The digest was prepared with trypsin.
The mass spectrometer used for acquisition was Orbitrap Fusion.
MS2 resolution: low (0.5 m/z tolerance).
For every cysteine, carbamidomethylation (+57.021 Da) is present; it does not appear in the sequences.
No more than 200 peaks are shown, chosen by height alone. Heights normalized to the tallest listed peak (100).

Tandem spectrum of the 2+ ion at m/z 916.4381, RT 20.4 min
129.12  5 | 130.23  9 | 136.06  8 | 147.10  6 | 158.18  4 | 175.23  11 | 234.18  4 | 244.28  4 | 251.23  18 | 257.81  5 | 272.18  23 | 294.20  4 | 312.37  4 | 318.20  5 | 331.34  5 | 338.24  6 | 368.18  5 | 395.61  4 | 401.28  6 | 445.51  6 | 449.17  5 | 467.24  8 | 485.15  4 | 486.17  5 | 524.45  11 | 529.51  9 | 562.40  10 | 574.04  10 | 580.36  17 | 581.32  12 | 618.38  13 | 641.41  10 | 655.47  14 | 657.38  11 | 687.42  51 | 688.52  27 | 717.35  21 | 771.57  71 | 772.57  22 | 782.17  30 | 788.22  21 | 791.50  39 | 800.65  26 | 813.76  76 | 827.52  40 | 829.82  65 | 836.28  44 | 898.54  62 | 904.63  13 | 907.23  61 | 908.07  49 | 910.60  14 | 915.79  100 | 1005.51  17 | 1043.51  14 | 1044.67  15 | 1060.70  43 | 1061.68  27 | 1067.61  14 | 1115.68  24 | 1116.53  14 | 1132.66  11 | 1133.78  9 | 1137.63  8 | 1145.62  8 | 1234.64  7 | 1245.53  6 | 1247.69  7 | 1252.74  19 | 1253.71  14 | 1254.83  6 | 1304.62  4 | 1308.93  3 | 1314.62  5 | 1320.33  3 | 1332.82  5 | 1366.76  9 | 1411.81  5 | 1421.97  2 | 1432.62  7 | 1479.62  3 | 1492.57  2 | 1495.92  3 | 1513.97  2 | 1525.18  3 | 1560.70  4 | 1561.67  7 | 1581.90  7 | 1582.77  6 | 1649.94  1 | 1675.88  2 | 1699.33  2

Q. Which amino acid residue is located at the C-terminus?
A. Arginine, R.

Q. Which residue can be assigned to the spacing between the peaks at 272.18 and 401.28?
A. A difference of 129.10 is observed; it matches glutamate (E), residue mass 129.04.

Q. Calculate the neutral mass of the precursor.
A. Computed: 1830.862 Da. Method: (m/z − 1.00728) × 2.

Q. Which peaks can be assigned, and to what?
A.
- y_1 +R, 175.23
- y_2 +P, 272.18
- y_3 +E, 401.28
- y_7, 800.65
- y_9 +ED, 1044.67
- y_10 +A, 1115.68
- y_11 +H, 1252.74
- y_14 +SEL, 1581.90
- y_14(2+), 791.50
- b_2 +LH, 251.23
- b_3 +S, 338.24
- b_4 +E, 467.24
- b_5 +L, 580.36
- b_6 +H, 717.35
- b_12, 1332.82
- b_14 +VE, 1560.70
- b_15(2+) +P, 829.82
- y_1-17, 158.18
- y_11-18, 1234.64
- b_2-17, 234.18
- b_5-18, 562.40
- b_12-18, 1314.62
- a_12, 1304.62
- p-18(2+), 907.23
- y_10 iso1, 1116.53
- y_11 iso1, 1253.71
- y_14 iso1, 1582.77

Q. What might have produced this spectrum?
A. LHSELHAEDGNEVEPR, 0.90

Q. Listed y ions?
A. y1, y2, y3, y7, y9, y10, y11 and y14.

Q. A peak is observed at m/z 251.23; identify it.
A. The signal at m/z 251.23 is annotated b_2: the first 2 residues (LH), charge 1+.